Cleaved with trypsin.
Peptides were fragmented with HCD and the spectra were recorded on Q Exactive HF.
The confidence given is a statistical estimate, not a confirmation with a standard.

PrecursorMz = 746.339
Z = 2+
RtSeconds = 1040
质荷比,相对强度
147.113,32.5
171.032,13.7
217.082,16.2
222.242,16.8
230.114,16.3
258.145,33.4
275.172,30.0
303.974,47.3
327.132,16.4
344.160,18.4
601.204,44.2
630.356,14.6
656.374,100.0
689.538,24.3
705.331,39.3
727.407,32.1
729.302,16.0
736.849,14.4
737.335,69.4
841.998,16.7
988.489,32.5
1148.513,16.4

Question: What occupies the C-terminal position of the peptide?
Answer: Residue: lysine (K).

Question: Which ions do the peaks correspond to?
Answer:
  147.113 y1 +K
  275.172 y2 +Q
  656.374 y6
  727.407 y7 +A
  988.489 y10 +GGM(+15.99)
  1148.513 y11 +C(+57.02)
  230.114 b2 +QT
  344.160 b4 +GG
  258.145 y2-NH3
  327.132 b4-NH3
  601.204 b7-NH3
  737.335 precursor-H2O++

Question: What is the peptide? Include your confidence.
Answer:
  QTGGC(+57.02)GGM(+15.99)APANVQK [near certain, 99%]

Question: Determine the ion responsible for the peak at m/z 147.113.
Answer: The signal at m/z 147.113 corresponds to y1, namely the last residue (K), charge 1+.

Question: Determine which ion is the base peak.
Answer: m/z 656.374 is y6: the last 6 residues (PANVQK), charge 1+.

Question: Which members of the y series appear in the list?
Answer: y1, y2, y6, y7, y10 and y11.

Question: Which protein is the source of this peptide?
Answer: Aminoacyl tRNA synthase complex-interacting multifunctional protein 2 (AIMP2, Q0II26), residues 287 to 301.